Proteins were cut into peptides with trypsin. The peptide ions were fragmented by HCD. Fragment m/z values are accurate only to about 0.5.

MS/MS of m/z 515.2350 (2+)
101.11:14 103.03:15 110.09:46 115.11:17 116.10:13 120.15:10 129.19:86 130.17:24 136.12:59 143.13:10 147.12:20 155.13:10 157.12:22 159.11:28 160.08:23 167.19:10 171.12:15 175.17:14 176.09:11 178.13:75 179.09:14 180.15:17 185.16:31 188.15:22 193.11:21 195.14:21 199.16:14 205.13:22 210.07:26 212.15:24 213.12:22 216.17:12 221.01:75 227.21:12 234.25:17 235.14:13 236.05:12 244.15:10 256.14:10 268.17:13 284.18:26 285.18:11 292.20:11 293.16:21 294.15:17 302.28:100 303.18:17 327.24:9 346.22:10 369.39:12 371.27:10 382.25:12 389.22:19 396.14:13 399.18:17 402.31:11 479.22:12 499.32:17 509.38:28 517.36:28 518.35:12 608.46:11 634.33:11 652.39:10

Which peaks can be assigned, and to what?
205.13 y1 +W, 302.28 y2 +P, 389.22 y3 +S, 517.36 y4 +K, 212.15 b2 +NP, 327.24 b3 +D, 284.18 y2-18, 499.32 y4-18, 195.14 b2-17, 159.11 imm. W, 518.35 y4 13C

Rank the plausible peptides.
NPDADKSPW, probability 0.99